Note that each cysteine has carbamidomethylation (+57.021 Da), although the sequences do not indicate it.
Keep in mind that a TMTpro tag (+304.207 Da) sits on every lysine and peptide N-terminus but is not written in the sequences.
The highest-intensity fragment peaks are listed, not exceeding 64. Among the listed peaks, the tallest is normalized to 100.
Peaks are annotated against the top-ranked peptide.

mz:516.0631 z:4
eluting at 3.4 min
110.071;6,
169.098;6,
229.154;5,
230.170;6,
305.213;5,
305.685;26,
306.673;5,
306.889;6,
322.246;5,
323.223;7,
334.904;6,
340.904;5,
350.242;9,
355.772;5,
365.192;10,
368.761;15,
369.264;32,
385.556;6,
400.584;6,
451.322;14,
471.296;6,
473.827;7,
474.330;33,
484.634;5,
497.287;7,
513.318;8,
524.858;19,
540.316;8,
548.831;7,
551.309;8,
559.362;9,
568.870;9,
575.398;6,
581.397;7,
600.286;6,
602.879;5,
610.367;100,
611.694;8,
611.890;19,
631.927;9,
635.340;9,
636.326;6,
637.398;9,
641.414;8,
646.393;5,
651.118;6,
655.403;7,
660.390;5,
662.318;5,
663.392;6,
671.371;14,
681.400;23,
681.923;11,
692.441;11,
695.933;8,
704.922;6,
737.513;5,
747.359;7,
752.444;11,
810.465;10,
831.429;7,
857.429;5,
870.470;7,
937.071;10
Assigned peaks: 229.154 -> y2+ | 513.318 -> y4+ | 610.367 -> y5+ | 305.685 -> y5++ | 681.400 -> y6+ | 752.444 -> y7+ | 737.513 -> b1+ | 369.264 -> b1++ | 474.330 -> b3++ | 524.858 -> b4++ | 611.890 -> b6++ | 655.403 -> b7++ | 611.694 -> b12+++ | 559.362 -> b5-H2O++ | 602.879 -> b6-H2O++ | 646.393 -> b7-H2O++ | 681.923 -> b8-H2O++ | 169.098 -> AP internal | 305.213 -> tag ion
Possible sequences:
1. KPLTSSSAAPQRPI (secure)
Modified residues: only the fixed ones
Elemental formula: C79[13C]14H159N21[15N]4O26
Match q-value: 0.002
Protein match: Microtubule-associated protein RP/EB family member 1 (MAPRE1, Q15691)
Observed mass: 2060.223 Da
Peptide ends: one end was not made by the enzyme
Residues the ladder does not order: P2-L3, Q11-R12, P13-I14

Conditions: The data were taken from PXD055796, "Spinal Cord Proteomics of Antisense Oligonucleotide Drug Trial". Sampled organism(s): Homo sapiens. Conditions of this sample: run type: fraction series; material: spinal cord tissue; extract: high-pH reversed-phase peptide fraction; fraction: 25. The peptides come from proteins digested with trypsin. Spectra from Orbitrap Astral, fragmentation method HCD.